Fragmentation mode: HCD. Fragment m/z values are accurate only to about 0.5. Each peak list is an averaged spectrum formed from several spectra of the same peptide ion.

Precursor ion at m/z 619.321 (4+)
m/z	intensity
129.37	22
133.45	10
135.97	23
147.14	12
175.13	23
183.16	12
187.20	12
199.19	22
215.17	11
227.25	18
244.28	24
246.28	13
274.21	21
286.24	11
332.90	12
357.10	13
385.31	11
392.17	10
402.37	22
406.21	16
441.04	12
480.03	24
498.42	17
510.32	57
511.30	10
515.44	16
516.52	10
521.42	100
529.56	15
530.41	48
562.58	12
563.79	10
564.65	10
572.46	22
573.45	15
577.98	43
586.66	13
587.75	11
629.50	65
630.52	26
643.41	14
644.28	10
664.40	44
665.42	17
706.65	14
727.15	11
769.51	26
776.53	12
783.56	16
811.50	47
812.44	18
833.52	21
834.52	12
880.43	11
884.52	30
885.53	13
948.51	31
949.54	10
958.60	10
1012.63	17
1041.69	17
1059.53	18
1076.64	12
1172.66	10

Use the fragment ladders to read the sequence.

The precursor at m/z 619.321 with charge 4+ has a neutral mass of 2473.255 Da.

y series, reading in from the C-terminus, initial value water plus a proton (19.018):
y1 175.13: +156.11 = R
y2 274.21: +99.08 = V
y3 402.37: +128.16 = K/Q
y4 515.44: +113.07 = L/I
y5 572.46: +57.02 = G
y6 629.50: +57.04 = G
y7 776.53: +147.03 = possibly F, or M(+15.99)
y8 833.52: +56.99 = G
y9 948.51: +114.99 = D
y10 1076.64: +128.13 = K/Q
The last y ion falls 1397.62 short of MH+, which corresponds to a stretch that the mass alone does not identify

Starting from a proton (1.007), the b series reads from the N-terminus:
b? 510.32: +509.31 = a stretch that the mass alone does not identify
b? 664.40: +154.08 = a gap that may be G + P (this step gives no order)
b? 811.50: +147.10 = F
b? 958.60: +147.10 = F
b? 1059.53: +100.93 = T
b? 1172.66: +113.13 = L/I

Between the cleavages of b 1172.66 and y 1076.64, by the precursor mass: 225.97 = a gap that may be E + P, or L/I + L/I (this step gives no order)

Sequence with mass gaps: {509.31}{154.08}FFTL{225.97}(K/Q)DG{147.03}GGL(K/Q)VR. L = Leu or Ile.

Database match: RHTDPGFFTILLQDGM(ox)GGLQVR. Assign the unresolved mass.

509.31: RHTD, 509.235 by calculation
154.08: PG, 154.074 by calculation
225.97: LL, 226.168 by calculation
147.03: M(ox), 147.035 by calculation
Calculated mass 2473.254 Da; observed 2473.255 Da.

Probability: 99%
Ion assignments: 175.13: y1 | 274.21: y2 | 402.37: y3 | 515.44: y4 | 572.46: y5 | 629.50: y6 | 776.53: y7 | 833.52: y8 | 948.51: y9 | 1076.64: y10 | 510.32: b4 | 664.40: b6 | 332.90: b6^2 | 811.50: b7 | 406.21: b7^2 | 958.60: b8 | 480.03: b8^2 | 1059.53: b9 | 530.41: b9^2 | 1172.66: b10 | 385.31: y3-NH3 | 498.42: y4-NH3 | 511.30: b4 iso1 | 630.52: y6 iso1 | 665.42: b6 iso1 | 812.44: b7 iso1 | 834.52: y8 iso1 | 949.54: y9 iso1